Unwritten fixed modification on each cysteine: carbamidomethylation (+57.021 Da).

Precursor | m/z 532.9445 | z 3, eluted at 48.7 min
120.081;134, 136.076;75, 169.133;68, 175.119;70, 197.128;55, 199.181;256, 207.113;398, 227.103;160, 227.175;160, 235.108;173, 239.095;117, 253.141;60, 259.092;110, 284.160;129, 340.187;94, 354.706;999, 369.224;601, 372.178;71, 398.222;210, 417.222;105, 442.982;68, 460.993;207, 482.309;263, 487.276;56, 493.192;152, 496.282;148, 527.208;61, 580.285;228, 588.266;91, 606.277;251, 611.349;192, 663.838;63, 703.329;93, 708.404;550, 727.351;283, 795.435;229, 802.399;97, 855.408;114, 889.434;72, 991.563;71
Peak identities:
175.119	y1
369.224	y3
482.309	y4
611.349	y5
708.404	y6
354.706	y6++
795.435	y7
398.222	y7++
991.563	y9
496.282	y9++
235.108	b2
493.192	b4
606.277	b5
703.329	b6
802.399	b7
889.434	b8
487.276	y9-H2O++
588.266	b5-H2O
207.113	a2
169.133	int. PV-CO
197.128	int. PV
227.103	int. PE
259.092	int. EE
284.160	int. PVS
340.187	int. ELP
372.178	int. EEL
120.081	immonium F
Peptide candidates:
#1 SFEELPVSPEIPPR: 90%
Share of listed intensity explained: 75%
Source protein: Interleukin-31 receptor subunit alpha (IL31RA, Q8NI17)
Neutral mass: 1595.812 Da
Order not fixed by the main ion series: S1-F2

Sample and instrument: organism=Homo sapiens. Enzyme used for proteolysis: trypsin. Spectra were acquired by HCD fragmentation.